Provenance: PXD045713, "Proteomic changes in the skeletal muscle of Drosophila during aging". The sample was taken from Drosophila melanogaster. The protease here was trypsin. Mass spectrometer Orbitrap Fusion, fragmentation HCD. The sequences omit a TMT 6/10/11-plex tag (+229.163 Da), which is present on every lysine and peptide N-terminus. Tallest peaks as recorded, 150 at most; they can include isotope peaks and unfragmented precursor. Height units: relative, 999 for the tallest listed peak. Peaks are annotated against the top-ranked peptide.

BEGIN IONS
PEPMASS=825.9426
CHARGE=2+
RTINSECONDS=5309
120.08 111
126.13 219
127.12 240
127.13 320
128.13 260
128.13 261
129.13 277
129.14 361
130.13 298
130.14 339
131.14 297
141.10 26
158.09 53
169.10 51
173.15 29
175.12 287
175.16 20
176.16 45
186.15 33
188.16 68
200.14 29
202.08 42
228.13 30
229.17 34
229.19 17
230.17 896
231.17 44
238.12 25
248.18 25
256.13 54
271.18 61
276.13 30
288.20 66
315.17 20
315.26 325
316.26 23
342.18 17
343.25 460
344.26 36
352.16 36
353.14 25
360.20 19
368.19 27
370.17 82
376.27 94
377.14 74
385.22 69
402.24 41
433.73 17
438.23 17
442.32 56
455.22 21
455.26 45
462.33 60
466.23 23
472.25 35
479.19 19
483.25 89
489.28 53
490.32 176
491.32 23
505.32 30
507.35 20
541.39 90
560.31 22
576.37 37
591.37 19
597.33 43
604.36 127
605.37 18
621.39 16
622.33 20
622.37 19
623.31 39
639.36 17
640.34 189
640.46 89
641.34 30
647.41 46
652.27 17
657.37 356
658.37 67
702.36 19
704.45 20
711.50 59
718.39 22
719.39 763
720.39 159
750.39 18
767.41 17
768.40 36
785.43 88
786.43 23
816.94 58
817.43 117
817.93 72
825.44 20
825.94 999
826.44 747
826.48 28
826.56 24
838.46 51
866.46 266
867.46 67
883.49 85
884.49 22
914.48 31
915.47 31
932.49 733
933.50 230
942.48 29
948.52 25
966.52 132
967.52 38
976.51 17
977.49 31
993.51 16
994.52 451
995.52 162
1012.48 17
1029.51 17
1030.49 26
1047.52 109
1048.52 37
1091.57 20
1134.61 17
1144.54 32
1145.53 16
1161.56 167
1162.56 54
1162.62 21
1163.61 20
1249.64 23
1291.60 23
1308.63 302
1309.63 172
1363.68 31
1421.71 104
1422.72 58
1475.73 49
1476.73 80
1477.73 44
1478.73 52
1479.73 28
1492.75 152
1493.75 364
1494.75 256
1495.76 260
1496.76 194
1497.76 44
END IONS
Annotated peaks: {"175.12": "y1", "288.20": "y2", "402.24": "y3", "489.28": "y4", "560.31": "y5", "657.37": "y6", "785.43": "y7", "932.49": "y8", "1047.52": "y9", "1161.56": "y10", "1308.63": "y11", "343.25": "b1", "490.32": "b2", "604.36": "b3", "719.39": "b4", "866.46": "b5", "994.52": "b6", "1091.57": "b7", "1162.62": "b8", "1249.64": "b9", "1363.68": "b10", "158.09": "y1-NH3", "271.18": "y2-NH3", "385.22": "y3-NH3", "472.25": "y4-NH3", "639.36": "y6-H2O", "640.34": "y6-NH3", "767.41": "y7-H2O", "768.40": "y7-NH3", "914.48": "y8-H2O", "915.47": "y8-NH3", "1029.51": "y9-H2O", "1030.49": "y9-NH3", "1144.54": "y10-NH3", "1291.60": "y11-NH3", "702.36": "b4-NH3", "976.51": "b6-H2O", "977.49": "b6-NH3", "315.26": "a1", "462.33": "a2", "576.37": "a3", "838.46": "a5", "966.52": "a6", "1134.61": "a8", "816.94": "parent-H2O^2", "817.43": "parent-NH3^2", "825.94": "parent^2", "141.10": "PA-CO internal", "169.10": "PA internal", "200.14": "NL-CO internal", "202.08": "SN internal", "228.13": "NL internal", "238.12": "PAS-H2O internal", "256.13": "PAS internal", "276.13": "FQ internal", "315.17": "SNL internal", "370.17": "PASN internal", "377.14": "FND internal", "483.25": "PASNL internal", "120.08": "imm F", "230.17": "whole tag", "126.13": "tag reporter", "127.12": "tag reporter", "127.13": "tag reporter", "128.13": "tag reporter", "128.13": "tag reporter", "129.13": "tag reporter", "129.14": "tag reporter", "130.13": "tag reporter", "130.14": "tag reporter", "131.14": "tag reporter", "231.17": "whole tag isotope", "316.26": "a1 isotope", "344.26": "b1 isotope", "491.32": "b2 isotope", "605.37": "b3 isotope", "641.34": "y6-NH3 isotope", "658.37": "y6 isotope", "720.39": "b4 isotope", "786.43": "y7 isotope", "817.93": "parent-NH3^2 isotope", "826.44": "parent^2 isotope", "867.46": "b5 isotope", "933.50": "y8 isotope", "967.52": "a6 isotope", "995.52": "b6 isotope", "1048.52": "y9 isotope", "1162.56": "y10 isotope", "1309.63": "y11 isotope"}
Candidate peptides:
1) LFNDFQPASNLR, confident
PTMs: only the fixed ones
Calculated monoisotopic mass: 1649.8728 Da
Error: -1.3 ppm
Intensity explained: 81%
Bonds covered: 11 of 11
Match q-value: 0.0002
Protein match: RE33981p (anon-EST:Posey268, Q9W5T4)
Protein positions: 215-226
Species: Drosophila melanogaster
Measured neutral mass: 1649.871 Da
Order taken from the database: none
Probably mixed in: TFLIEDQSLK/2 at m/z 826.49, with y1 376.27, b3 591.37, b4 704.45, b6 948.52, b8 1163.61